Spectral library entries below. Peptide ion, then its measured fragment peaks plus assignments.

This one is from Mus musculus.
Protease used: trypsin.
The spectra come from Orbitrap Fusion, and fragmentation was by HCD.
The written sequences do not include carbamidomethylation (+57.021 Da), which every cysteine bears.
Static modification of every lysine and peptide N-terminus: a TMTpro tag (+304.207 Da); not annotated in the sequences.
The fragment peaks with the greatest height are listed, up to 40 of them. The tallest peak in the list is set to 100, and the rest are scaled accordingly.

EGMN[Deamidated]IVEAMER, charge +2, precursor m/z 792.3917
136.076 26%
173.492 24%
173.501 100%
175.119 47% y1
228.795 10%
230.171 19%
251.103 14%
287.136 12% y2-NH3
305.216 17% whole tag
309.431 11%
398.332 10%
451.322 47%
477.301 24%
506.241 59% y4
522.359 21%
566.347 11%
584.368 11%
598.365 34%
665.901 13%
679.434 32%
679.897 21%
737.349 46% b4
747.433 17%
761.431 22%
789.519 15%
847.436 68% y7
850.435 33% b5
941.570 13%
949.498 17% b6
962.460 11% y8
1078.544 14% b7
1131.625 13%
1150.525 33% y10
1209.743 12%
1405.616 19%
1410.635 15%
1421.649 27%
1422.641 68%
1426.654 39%
1428.656 59%
Estimated confidence: secure

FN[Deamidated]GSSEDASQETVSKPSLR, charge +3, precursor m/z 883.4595
149.536 15%
149.542 19%
149.548 41%
149.554 28%
149.561 100%
149.568 90%
149.575 31%
149.581 40%
149.587 25%
149.593 13%
149.606 13%
173.500 48%
175.119 25% y1
233.181 18%
305.216 25% whole tag
452.283 16% b1
472.290 33% y4
567.311 48% b2
624.335 15% b3
768.439 16% y11++
775.240 17%
803.963 27% y12++
877.458 18% parent-H2O+++
991.621 37% y6
1041.538 56% y17++
1042.468 24% b7
1090.547 16% y18-NH3++
1090.681 22% y7
1099.548 14%
1113.504 19% b8
1191.747 32% y8
1210.116 21%
1236.119 21%
1238.120 23%
1243.619 18%
1244.120 64%
1246.629 31%
1520.905 14%
1606.884 13%
1935.067 16%
Estimated confidence: secure